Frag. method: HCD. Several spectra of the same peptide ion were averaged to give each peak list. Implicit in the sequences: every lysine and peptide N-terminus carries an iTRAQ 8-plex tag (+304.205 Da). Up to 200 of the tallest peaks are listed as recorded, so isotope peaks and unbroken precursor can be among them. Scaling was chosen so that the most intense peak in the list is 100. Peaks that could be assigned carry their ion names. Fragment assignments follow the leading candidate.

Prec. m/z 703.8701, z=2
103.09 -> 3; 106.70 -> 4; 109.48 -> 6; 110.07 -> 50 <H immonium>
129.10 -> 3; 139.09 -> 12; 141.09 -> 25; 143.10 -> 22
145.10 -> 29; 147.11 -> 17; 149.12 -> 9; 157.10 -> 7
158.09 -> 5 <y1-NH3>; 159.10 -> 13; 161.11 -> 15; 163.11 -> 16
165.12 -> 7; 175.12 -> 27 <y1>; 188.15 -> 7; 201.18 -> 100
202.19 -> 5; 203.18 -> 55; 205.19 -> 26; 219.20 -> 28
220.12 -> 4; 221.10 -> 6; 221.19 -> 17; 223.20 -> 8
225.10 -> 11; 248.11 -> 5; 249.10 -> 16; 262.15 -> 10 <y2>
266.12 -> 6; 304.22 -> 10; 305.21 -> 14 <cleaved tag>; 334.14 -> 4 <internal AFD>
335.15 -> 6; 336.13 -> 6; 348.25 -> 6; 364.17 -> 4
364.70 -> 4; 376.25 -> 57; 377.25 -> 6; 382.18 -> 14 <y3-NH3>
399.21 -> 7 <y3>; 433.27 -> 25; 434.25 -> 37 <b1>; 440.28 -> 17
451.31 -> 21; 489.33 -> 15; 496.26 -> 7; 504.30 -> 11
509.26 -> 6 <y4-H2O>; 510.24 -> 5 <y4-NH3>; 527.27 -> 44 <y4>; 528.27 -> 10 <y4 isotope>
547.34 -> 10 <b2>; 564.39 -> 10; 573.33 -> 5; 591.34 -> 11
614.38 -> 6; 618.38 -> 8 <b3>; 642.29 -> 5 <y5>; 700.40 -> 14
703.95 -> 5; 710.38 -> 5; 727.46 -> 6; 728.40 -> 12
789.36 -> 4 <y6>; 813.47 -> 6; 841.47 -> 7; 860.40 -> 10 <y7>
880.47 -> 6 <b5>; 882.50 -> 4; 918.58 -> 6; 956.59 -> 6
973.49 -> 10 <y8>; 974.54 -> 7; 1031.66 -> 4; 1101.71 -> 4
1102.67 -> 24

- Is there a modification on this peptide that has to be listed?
  No.

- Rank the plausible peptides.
  EIAFDQHSR, probability 99%

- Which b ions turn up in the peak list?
  b1, b2, b3 and b5.

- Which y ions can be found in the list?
  y1, y2, y3, y4, y5, y6, y7 and y8.